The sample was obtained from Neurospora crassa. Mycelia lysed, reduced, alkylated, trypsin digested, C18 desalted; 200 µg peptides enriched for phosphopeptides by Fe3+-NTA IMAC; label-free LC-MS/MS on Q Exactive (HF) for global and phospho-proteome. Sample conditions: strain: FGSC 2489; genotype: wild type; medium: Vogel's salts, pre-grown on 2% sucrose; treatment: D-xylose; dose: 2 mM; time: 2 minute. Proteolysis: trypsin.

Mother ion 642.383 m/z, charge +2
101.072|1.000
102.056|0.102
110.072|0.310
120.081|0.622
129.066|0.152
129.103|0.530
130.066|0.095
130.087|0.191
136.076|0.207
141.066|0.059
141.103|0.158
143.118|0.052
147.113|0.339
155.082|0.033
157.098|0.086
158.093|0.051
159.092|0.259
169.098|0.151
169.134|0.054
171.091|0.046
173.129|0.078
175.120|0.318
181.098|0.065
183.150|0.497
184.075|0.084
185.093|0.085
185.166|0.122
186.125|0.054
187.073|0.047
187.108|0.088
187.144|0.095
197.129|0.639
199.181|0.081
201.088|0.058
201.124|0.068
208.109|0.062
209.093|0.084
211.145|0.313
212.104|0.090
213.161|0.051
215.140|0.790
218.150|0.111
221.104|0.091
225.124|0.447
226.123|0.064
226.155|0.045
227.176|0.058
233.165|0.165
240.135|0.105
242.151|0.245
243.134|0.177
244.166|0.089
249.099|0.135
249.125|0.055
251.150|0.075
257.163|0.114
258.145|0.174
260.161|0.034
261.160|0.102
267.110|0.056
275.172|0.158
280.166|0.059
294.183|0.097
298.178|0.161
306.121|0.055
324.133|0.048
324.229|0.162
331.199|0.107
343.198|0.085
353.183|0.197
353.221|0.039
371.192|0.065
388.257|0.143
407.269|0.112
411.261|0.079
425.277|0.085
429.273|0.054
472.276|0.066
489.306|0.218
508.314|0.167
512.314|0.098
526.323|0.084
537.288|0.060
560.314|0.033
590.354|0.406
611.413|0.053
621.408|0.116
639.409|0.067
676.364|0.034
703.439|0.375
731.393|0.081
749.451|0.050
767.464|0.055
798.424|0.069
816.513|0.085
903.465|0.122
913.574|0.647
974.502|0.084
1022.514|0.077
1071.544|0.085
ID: ELQPILTTLQK [high, 99%]
Formula: C58H102N14O18; Intensity explained: 44%; Bonds covered: 9 of 10; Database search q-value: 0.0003; Taxon: Neurospora crassa
Fragment ions:
  101.07 imm(Q)
  102.06 a1
  129.10 y1-H2O
  130.09 y1-NH3
  147.11 y1
  215.14 a2
  225.12 b2-H2O
  243.13 b2
  257.16 y2-H2O
  258.15 y2-NH3
  275.17 y2
  324.23 internal-PIL
  343.20 a3
  353.18 b3-H2O
  371.19 b3
  388.26 y3
  425.28 internal-PILT
  429.27 internal-ILTT
  472.28 y4-NH3
  489.31 y4
  512.31 y9-H2O²⁺
  526.32 internal-PILTT
  590.35 y5
  639.41 internal-PILTTL
  703.44 y6
  816.51 y7
  913.57 y8